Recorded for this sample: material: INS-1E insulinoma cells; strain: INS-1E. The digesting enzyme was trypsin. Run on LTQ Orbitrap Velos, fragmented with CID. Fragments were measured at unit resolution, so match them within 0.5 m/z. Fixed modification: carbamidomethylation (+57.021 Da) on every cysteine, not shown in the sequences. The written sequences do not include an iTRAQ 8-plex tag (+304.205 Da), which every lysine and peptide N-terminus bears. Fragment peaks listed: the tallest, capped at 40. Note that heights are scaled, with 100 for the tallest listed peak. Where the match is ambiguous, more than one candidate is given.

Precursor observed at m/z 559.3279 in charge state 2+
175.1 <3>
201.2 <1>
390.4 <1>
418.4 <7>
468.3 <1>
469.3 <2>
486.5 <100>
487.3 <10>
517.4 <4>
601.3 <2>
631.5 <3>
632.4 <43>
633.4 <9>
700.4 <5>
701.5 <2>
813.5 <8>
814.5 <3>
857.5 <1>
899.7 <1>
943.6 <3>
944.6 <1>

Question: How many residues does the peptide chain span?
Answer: The peptide is 7 residues long.

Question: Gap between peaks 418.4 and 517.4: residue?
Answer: A gap of 99.0 fits valine (V), residue mass 99.1.

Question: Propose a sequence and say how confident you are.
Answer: LVDPVDR
Confidence: 98%

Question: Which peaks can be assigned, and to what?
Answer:
y1 175.1
b1 418.4
y4-H2O 468.3
y4-NH3 469.3
y4 486.5
b2 517.4
b3 632.4
b3 isotope 633.4
y6 700.4
b6 943.6
b6 isotope 944.6

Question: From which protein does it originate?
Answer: Large ribosomal subunit protein uL24m (Mrpl24, Q66H47, Rattus norvegicus), residues 122 to 128.

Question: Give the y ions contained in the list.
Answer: y1, y4 and y6.

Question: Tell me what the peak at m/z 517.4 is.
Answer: You are looking at b2 at m/z 517.4, which corresponds to the first 2 residues (LV), charge 1+.

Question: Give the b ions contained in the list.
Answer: b1, b2, b3 and b6.